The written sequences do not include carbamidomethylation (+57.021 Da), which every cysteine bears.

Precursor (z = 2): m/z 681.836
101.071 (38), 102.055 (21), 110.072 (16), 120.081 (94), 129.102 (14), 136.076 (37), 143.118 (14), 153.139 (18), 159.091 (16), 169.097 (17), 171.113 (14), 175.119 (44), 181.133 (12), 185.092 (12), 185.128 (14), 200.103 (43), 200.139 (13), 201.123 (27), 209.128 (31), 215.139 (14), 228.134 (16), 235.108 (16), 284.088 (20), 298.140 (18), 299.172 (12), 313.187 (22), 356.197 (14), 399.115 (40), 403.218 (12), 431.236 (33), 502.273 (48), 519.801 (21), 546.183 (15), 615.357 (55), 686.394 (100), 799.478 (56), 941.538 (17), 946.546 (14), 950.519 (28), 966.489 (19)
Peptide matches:
- EGDDFLALAGQAR: near certain
Calculated mass: 1361.6575 Da; Share of listed intensity explained: 61%; Cleavages seen: 7 of 12; Taxon: Synechococcus elongatus; Precursor neutral mass: 1361.657 Da; Order not fixed by the main ion series: E1-D4, G10-A12
Peak annotations: 101.071 is immonium Q | 102.055 is a(1) | 120.081 is immonium F | 175.119 is y(1) | 185.128 is internal LA | 200.103 is internal QA | 284.088 is b(3)-H2O | 313.187 is internal ALAG | 399.115 is b(4)-H2O | 431.236 is y(4) | 502.273 is y(5) | 546.183 is b(5)-H2O | 615.357 is y(6) | 686.394 is y(7) | 799.478 is y(8) | 946.546 is y(9)

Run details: The sample comes from Synechococcus elongatus PCC 7942 = FACHB-805. Sample conditions: strain: PCC 7942; material: isolated thylakoid membranes; genotype: wild type; medium: BG11; treatment: growth light (40 µmol photons m-2 s-1); time: 14 days. Protease used: trypsin. Which instrument? Q Exactive.